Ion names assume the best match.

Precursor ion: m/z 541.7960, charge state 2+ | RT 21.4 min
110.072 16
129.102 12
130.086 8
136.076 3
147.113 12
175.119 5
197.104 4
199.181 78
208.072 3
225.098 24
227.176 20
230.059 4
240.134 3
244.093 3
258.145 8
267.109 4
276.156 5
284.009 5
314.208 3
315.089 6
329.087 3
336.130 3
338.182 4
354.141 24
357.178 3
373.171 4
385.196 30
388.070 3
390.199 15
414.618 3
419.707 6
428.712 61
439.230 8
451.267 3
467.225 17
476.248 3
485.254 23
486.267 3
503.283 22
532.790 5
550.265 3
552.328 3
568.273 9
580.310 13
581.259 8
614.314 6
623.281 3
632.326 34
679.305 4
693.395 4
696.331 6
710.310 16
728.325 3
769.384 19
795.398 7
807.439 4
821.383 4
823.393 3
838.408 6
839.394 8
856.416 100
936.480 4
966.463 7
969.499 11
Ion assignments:
- 147.113: y1 +K
- 276.156: y2 +Q[Deamidated]
- 390.199: y3 +N
- 503.283: y4 +I
- 632.326: y5 +E
- 769.384: y6 +H
- 385.196: y6++
- 856.416: y7 +S
- 428.712: y7++
- 969.499: y8 +I
- 485.254: y8++
- 227.176: b2 +II
- 314.208: b3 +S
- 451.267: b4 +H
- 580.310: b5 +E
- 693.395: b6 +I
- 807.439: b7 +N
- 936.480: b8 +Q[Deamidated]
- 129.102: y1-H2O
- 130.086: y1-NH3
- 258.145: y2-H2O
- 373.171: y3-NH3
- 614.314: y5-H2O
- 838.408: y7-H2O
- 839.394: y7-NH3
- 419.707: y7-H2O++
- 476.248: y8-H2O++
- 199.181: a2
- 532.790: prec-H2O++
- 197.104: internal SH-CO
- 225.098: internal SH
- 244.093: internal NQ[Deamidated]
- 267.109: internal HE
- 336.130: internal SHE-H2O
- 338.182: internal ISH
- 354.141: internal SHE
- 357.178: internal EIN
- 467.225: internal ISHE
- 110.072: imm. H
Leading candidate: IISHEINQ[Deamidated]K
P(correct): 0.99
Mods: deamidation on Q8; Molecular formula: C47H79N13O16; Calculated monoisotopic mass: 1081.5768 Da; Backbone bonds with an ion: 8 of 8; Protein: G protein-activated inward rectifier potassium channel 4 (KCNJ5, P48544); Measured neutral mass: 1081.577 Da; Residues the ladder does not order: none

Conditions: Sample organism: Homo sapiens. Fragmentation: HCD.